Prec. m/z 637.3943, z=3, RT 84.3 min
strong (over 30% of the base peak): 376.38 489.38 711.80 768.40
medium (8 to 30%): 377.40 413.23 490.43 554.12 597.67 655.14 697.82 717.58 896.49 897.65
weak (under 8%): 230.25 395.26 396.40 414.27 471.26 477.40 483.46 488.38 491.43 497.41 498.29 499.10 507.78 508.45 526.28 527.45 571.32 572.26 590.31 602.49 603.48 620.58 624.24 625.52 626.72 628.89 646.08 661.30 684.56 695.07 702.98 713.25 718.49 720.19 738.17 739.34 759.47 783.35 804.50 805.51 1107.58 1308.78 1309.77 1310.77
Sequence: [+229.1629]-LDLPDLPLSDILK[+229.1629]
Match probability: 99%
Modifications: a TMT 6/10/11-plex tag on the N-terminus and a TMT 6/10/11-plex tag on K13 | Bonds covered: 9 of 12 | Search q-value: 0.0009
Matched peaks:
| m/z | ion |
|---|---|
| 376.38 | y1 |
| 377.40 | y1 isotope |
| 489.38 | y2 |
| 490.43 | y2 isotope |
| 497.41 | b7(2+) |
| 507.78 | y7(2+) |
| 554.12 | b8(2+) |
| 571.32 | b3 |
| 597.67 | b9(2+) |
| 602.49 | y3 |
| 603.48 | y3 isotope |
| 646.08 | b10-H2O(2+) |
| 655.14 | b10(2+) |
| 711.80 | b11(2+) |
| 717.58 | y4 |
| 718.49 | y4 isotope |
| 768.40 | b12(2+) |
| 783.35 | b5 |
| 804.50 | y5 |
| 805.51 | y5 isotope |
| 896.49 | b6 |
| 897.65 | b6 isotope |
| 1308.78 | b10 |
| 1309.77 | b10 isotope |

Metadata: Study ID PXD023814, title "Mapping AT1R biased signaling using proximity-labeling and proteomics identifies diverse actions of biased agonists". Biological source: Homo sapiens. Recorded for this sample: material: cells (streptavidin-enriched proximity-labeled proteins); genotype: doxycycline-inducible AT1R-APEX overexpression; extract: biotin-streptavidin enrichment; method: TMT multiplexed labeling, Orbitrap. Protease for the digest: trypsin. Which fragmentation method? CID. Low-resolution MS/MS; allow 0.5 m/z on fragment masses.